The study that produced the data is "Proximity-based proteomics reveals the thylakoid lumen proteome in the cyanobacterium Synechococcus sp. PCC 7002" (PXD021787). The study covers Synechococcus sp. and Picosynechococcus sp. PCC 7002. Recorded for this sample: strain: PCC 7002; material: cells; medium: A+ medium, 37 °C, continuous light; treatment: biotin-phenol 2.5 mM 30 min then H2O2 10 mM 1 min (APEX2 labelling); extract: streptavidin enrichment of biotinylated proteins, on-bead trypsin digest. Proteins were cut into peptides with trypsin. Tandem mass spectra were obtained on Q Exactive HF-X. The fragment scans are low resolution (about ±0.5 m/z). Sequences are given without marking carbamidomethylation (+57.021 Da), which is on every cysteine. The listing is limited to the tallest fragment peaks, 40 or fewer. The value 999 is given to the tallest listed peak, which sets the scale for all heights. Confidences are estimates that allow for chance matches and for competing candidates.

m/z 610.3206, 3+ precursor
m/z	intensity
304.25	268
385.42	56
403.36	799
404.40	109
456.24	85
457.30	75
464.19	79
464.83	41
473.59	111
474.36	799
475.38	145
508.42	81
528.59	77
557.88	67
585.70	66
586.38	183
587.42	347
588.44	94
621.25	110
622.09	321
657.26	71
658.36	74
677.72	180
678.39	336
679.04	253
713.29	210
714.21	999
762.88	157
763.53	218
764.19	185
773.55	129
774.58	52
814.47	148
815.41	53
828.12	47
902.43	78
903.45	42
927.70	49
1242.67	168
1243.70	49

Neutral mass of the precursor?
1827.940 Da [(m/z − 1.00728) × 3].

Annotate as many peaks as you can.
y2 304.25; y3-18 385.42; y3 403.36; y3+i 404.40; b4-17 or y4-18 456.24; b8(2+) 464.19; y4 474.36; y4+i 475.38; y9(2+) 508.42; y10(2+) 557.88; b5 586.38; y5 587.42; y5+i 588.44; b11(2+) 622.09; y6 658.36; b12(2+) 678.39; y12(2+) 679.04; b13(2+) 714.21; b14(2+) 763.53; y7 773.55; y7+i 774.58; b7 814.47; b7+i 815.41; b15(2+) 828.12; y8 902.43; y8+i 903.45; b8 927.70; b11 1242.67

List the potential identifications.
MNQVLEVLEDALAVER
Probability correct: 99%
Other contenders: n/a

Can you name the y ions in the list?
y2, y3, y4, y5, y6, y7, y8, y9, y10 and y12.

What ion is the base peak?
m/z 714.21 = b13(2+); the first 13 residues (MNQVLEVLEDALA), charge 2+.